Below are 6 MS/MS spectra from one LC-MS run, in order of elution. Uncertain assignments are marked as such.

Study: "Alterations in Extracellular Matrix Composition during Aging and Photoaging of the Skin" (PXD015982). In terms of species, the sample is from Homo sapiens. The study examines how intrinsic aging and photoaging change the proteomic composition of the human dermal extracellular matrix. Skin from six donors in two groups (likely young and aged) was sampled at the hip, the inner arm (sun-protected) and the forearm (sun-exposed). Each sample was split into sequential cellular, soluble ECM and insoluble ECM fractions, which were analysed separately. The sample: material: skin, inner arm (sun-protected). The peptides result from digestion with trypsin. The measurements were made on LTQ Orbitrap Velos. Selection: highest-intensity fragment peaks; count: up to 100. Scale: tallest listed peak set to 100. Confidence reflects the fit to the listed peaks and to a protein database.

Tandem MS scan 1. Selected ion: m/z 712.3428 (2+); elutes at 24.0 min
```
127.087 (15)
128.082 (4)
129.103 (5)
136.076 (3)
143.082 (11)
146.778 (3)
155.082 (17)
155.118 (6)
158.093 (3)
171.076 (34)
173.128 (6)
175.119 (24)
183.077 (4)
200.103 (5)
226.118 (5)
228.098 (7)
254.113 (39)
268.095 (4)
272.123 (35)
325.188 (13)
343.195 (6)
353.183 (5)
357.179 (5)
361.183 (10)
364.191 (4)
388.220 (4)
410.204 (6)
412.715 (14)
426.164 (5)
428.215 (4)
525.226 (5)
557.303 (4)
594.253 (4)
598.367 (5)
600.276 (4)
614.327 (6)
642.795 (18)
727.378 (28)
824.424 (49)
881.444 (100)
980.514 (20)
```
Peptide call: GDP(+15.99)GTVGPP(+15.99)GPVGER
Assignment confidence: 0.70
Other candidates: anything else, 0.30
Neutral mass: 1422.671 Da
Annotation: 127.087 int(GP-CO); 143.082 int(P(+15.99)G-CO); 155.082 int(GP); 158.093 y1-NH3; 171.076 int(P(+15.99)G); 175.119 y1; 254.113 int(P(+15.99)GT-H2O); 268.095 b3-H2O; 272.123 int(P(+15.99)GT); 361.183 y3; 364.191 y7++; 412.715 y8++; 426.164 b5-H2O; 428.215 int(P(+15.99)GTVG); 525.226 b6-H2O; 557.303 y5; 614.327 y6; 727.378 y7; 824.424 y8; 881.444 y9; 980.514 y10

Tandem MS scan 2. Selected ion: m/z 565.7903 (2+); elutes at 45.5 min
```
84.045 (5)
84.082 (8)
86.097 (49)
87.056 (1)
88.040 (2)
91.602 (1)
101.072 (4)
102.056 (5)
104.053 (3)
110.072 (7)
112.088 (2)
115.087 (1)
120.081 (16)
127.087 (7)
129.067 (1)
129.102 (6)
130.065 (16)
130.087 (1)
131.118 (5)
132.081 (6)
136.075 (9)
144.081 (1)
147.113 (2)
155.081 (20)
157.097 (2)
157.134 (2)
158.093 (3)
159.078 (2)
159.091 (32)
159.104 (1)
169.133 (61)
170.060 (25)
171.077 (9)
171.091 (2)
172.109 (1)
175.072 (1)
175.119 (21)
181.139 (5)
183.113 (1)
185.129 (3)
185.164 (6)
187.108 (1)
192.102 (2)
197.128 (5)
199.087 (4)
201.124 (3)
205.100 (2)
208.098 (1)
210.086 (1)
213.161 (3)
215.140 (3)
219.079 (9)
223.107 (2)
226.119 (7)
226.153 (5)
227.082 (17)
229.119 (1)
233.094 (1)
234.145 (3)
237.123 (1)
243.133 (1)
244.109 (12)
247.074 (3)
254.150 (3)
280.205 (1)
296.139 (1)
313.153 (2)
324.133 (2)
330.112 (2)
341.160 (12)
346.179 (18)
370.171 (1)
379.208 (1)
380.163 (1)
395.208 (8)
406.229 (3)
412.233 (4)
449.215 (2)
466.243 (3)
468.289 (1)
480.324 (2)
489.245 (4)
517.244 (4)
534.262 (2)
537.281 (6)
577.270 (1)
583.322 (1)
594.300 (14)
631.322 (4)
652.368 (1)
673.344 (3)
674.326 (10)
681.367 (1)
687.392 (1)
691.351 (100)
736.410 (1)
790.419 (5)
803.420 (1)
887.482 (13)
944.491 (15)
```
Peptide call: WGPVPGASGFR
Assignment confidence: 0.99
Matched intensity: 56%; Taxon: Homo sapiens; Neutral mass: 1129.566 Da
Annotation: 101.072 int(GA-CO); 112.088 Imm-R-NH3; 120.081 Imm-F; 127.087 int(GP-CO); 129.067 int(GA); 155.081 int(GP); 158.093 y1-NH3; 159.091 Imm-W; 169.133 int(PV-CO); 175.119 y1; 197.128 int(PV); 226.119 int(PGA); 244.109 b2; 254.150 int(GPV); 313.153 int(PGAS); 341.160 b3; 346.179 y7++; 370.171 int(PGASG); 379.208 y3; 449.215 y4-NH3; 466.243 y4; 537.281 b5; 577.270 y6-NH3; 594.300 b6; 673.344 y7-H2O; 674.326 y7-NH3; 691.351 y7; 790.419 y8; 944.491 y10

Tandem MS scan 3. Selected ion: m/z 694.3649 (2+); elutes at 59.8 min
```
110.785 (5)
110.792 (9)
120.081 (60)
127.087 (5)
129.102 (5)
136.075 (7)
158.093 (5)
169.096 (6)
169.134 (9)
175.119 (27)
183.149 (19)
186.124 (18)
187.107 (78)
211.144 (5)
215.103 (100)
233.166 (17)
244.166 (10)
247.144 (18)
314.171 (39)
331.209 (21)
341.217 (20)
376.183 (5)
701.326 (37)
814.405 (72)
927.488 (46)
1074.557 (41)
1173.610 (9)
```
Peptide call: DVVFLLD(-18.01)GSEGVR
Assignment confidence: 0.55
Other candidates: DVVFLLDGS(-18.01)EGVR, 0.20; DVVFLLDGSE(-18.01)GVR, 0.15
Localization is not certain.
Taxon: Homo sapiens; Neutral mass: 1386.715 Da
Annotation (top candidate): 120.081 Imm-F; 158.093 y1-NH3; 175.119 y1; 187.107 a2; 215.103 b2; 247.144 int(VF); 314.171 b3; 331.209 y3; 701.326 y7; 814.405 y8; 927.488 y9; 1074.557 y10

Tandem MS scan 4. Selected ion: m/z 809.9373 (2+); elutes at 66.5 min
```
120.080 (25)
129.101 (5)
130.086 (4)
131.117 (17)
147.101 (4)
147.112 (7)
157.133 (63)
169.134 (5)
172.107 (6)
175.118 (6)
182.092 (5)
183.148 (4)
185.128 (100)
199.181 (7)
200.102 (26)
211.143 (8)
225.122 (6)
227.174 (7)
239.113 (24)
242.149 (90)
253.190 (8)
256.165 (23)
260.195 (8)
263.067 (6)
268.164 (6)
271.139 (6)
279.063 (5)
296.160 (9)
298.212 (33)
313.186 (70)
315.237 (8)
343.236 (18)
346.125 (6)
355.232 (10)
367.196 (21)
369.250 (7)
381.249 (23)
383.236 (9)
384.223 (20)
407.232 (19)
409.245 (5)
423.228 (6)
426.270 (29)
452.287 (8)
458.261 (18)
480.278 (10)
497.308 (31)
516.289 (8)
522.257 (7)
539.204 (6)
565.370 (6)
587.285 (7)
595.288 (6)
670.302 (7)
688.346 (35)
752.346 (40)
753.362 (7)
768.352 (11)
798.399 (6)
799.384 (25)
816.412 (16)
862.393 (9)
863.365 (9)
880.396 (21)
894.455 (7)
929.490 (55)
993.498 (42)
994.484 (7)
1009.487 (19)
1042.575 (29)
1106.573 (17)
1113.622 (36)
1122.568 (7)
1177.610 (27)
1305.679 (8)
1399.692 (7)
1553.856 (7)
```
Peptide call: ALLQAILQTEDM(+31.99)LK
Assignment confidence: 0.90
Matched intensity: 31%; Taxon: Homo sapiens; Neutral mass: 1617.860 Da
Annotation: 129.101 y1-H2O; 130.086 y1-NH3; 147.112 y1; 157.133 a2; 185.128 b2; 260.195 y2; 298.212 b3; 313.186 int(LQA); 346.125 int(TED); 355.232 int(LLQ); 409.245 b4-NH3; 423.228 y3; 426.270 b4; 480.278 b5-NH3; 497.308 b5; 1009.487 y8; 1122.568 y9

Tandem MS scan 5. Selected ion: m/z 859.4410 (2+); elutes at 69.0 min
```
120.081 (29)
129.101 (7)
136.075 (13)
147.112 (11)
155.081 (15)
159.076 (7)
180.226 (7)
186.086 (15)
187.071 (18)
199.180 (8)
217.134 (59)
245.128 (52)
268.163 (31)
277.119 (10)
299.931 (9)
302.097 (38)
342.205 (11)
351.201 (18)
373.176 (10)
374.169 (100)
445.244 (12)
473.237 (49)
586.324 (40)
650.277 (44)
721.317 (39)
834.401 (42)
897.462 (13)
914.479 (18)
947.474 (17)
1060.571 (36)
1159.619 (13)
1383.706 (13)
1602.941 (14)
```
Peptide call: GQPFEVLIIASD(-18.01)DGFK
Assignment confidence: 0.40
Other candidates: GQPFEVLIIASDD(-18.01)GFK, 0.40; GQPFEVLIIAS(-18.01)DDGFK, 0.15
Localization is not certain.
Taxon: Homo sapiens; Neutral mass: 1716.867 Da
Annotation (top candidate): 120.081 Imm-F; 129.101 y1-H2O; 147.112 y1; 186.086 b2; 351.201 y3; 374.169 int(PFE); 473.237 int(PFEV); 586.324 int(PFEVL); 650.277 y6; 721.317 y7; 834.401 y8; 947.474 y9; 1060.571 y10; 1159.619 y11

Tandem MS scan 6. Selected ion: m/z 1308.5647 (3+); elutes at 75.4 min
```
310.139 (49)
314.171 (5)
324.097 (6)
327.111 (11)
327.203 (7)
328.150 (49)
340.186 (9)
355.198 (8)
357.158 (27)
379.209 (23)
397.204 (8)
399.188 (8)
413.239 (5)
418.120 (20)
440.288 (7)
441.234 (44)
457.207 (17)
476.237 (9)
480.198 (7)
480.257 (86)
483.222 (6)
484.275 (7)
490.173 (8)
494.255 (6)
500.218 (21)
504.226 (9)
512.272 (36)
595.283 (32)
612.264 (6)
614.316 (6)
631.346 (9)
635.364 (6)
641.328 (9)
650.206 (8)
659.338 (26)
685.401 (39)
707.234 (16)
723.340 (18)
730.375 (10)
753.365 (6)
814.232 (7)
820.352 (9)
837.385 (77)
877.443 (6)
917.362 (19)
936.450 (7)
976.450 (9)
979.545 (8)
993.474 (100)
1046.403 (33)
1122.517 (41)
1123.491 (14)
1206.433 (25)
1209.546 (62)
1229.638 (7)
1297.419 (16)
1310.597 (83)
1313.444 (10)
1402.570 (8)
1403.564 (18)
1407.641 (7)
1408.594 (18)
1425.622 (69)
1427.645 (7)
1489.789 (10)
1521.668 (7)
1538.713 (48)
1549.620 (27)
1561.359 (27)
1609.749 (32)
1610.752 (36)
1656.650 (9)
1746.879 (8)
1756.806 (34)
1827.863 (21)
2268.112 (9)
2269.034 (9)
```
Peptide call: C(+57.02)P(+15.99)C(+57.02)C(+57.02)YGPLEC(+57.02)PVFPTELAFALDTSEGVNQDTFGR
Assignment confidence: 0.30
Other candidates: C(+57.02)PC(+57.02)C(+57.02)YGP(+15.99)LEC(+57.02)PVFPTELAFALDTSEGVNQDTFGR, 0.25; anything else, 0.45
Localization is not certain.
Neutral mass: 3922.672 Da
Annotation (top candidate): 310.139 int(PTE-H2O); 314.171 int(ELA); 328.150 int(PTE); 340.186 int(PLE); 357.158 int(C(+57.02)PV); 379.209 y3; 441.234 int(PTEL); 457.207 int(VNQD); 480.257 y4; 500.218 int(PLEC(+57.02)); 504.226 int(C(+57.02)PVF); 512.272 int(PTELA); 595.283 y5; 659.338 int(PTELAF); 723.340 y6; 814.232 b6; 820.352 y7-NH3; 837.385 y7; 936.450 y8; 976.450 y9-NH3; 993.474 y9; 1122.517 y10; 1209.546 y11; 1310.597 y12; 1313.444 b10; 1408.594 y13-NH3; 1425.622 y13; 1521.668 y14-NH3; 1538.713 y14; 1609.749 y15; 1610.752 y15 13C; 1656.650 b13; 1756.806 y16; 1827.863 y17